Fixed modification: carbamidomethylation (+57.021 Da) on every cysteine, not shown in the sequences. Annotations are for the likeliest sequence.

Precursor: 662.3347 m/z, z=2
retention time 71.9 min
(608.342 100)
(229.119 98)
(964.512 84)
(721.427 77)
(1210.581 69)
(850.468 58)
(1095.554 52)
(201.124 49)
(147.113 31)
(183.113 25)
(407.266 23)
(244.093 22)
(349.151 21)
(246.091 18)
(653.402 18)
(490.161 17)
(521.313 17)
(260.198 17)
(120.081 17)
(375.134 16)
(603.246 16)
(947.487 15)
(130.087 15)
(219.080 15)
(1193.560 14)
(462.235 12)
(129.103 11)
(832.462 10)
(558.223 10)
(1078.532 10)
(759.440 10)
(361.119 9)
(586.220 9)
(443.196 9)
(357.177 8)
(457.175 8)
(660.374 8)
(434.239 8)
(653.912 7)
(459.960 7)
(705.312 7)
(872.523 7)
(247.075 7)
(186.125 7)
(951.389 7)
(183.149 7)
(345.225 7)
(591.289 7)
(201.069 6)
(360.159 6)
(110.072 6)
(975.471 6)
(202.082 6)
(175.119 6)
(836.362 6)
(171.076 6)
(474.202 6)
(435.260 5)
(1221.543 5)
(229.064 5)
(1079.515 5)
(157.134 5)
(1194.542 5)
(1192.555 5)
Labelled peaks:
| m/z | ion |
|---|---|
| 147.113 | y1 |
| 260.198 | y2 |
| 407.266 | y3 |
| 521.313 | y4 |
| 608.342 | y5 |
| 721.427 | y6 |
| 850.468 | y7 |
| 964.512 | y8 |
| 1095.554 | y9 |
| 1210.581 | y10 |
| 229.119 | b2 |
| 360.159 | b3 |
| 474.202 | b4 |
| 603.246 | b5 |
| 129.103 | y1-H2O |
| 130.087 | y1-NH3 |
| 832.462 | y7-H2O |
| 947.487 | y8-NH3 |
| 1078.532 | y9-NH3 |
| 1193.560 | y10-NH3 |
| 457.175 | b4-NH3 |
| 586.220 | b5-NH3 |
| 201.124 | a2 |
| 202.082 | int SN |
| 219.080 | int DM-CO |
| 244.093 | int NE |
| 246.091 | int MN |
| 247.075 | int DM |
| 349.151 | int SNF |
| 357.177 | int NEI |
| 361.119 | int DMN |
| 375.134 | int MNE |
| 462.235 | int ISNF |
| 490.161 | int DMNE |
| 120.081 | F immonium |
Peptide matches:
  IDMNEISNFIK: 99%
Elemental formula: C58H94N14O19S
Share of listed intensity explained: 81%
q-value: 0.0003
Taxon: Danio rerio
Neutral mass: 1322.655 Da
Specificity: one end was not made by the enzyme
Order not fixed by the main ion series: none

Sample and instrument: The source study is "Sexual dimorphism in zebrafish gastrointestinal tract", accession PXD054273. Sample organism: Danio rerio. Sample details: material: gastrointestinal tract. The digestion used trypsin. Mass spectrometer Q Exactive HF, fragmentation HCD.